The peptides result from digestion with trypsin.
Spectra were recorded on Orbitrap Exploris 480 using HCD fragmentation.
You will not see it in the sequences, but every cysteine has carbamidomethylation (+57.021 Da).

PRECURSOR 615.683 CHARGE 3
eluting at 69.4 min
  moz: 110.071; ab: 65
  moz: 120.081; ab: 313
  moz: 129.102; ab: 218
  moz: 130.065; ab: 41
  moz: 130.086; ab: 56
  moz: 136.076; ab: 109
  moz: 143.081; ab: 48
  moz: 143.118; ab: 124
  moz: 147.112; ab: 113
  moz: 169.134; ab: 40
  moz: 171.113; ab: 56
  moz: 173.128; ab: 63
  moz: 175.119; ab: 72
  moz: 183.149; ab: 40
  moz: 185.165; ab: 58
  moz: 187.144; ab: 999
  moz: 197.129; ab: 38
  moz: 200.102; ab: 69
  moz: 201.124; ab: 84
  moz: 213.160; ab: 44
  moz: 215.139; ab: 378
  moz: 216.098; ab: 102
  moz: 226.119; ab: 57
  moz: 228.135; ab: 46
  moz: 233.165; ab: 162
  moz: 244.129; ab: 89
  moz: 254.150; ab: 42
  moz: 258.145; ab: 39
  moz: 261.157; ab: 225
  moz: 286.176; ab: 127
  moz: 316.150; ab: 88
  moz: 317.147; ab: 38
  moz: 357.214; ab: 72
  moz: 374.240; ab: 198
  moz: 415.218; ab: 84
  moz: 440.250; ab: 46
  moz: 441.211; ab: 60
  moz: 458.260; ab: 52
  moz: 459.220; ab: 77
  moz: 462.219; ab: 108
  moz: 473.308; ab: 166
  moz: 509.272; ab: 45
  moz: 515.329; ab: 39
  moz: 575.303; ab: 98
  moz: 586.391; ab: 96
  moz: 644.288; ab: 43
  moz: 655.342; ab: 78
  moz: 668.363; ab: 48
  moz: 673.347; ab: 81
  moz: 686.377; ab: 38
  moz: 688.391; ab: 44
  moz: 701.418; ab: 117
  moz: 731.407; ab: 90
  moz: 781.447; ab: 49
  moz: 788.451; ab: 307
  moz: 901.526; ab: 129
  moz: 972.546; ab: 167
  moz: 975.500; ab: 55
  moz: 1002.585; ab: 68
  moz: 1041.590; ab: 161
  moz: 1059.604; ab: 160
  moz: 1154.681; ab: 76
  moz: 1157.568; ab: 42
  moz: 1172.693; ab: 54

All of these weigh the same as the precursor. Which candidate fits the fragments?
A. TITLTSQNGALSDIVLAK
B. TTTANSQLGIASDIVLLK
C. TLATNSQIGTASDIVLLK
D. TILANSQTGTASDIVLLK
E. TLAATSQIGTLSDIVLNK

Best fit: E

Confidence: 99%
Peaks accounted for: [(129.102, "y1-H2O"), (130.086, "y1-NH3"), (143.081, "int AA"), (143.118, "int IG-CO"), (147.112, "y1"), (171.113, "int IG"), (173.128, "int LS-CO"), (185.165, "int IV-CO"), (187.144, "a2"), (197.129, "b2-H2O"), (201.124, "int LS"), (213.160, "int IV"), (215.139, "b2"), (216.098, "int SQ"), (228.135, "int LN"), (244.129, "y2-NH3"), (261.157, "y2"), (286.176, "b3"), (316.150, "int LSD"), (317.147, "int TSQ"), (357.214, "b4"), (374.240, "y3"), (415.218, "int SDIV"), (440.250, "b5-H2O"), (458.260, "b5"), (473.308, "y4"), (586.391, "y5"), (655.342, "b7-H2O"), (673.347, "b7"), (701.418, "y6"), (788.451, "y7"), (901.526, "y8"), (1002.585, "y9"), (1041.590, "y10-H2O"), (1059.604, "y10"), (1154.681, "y11-H2O"), (1172.693, "y11")]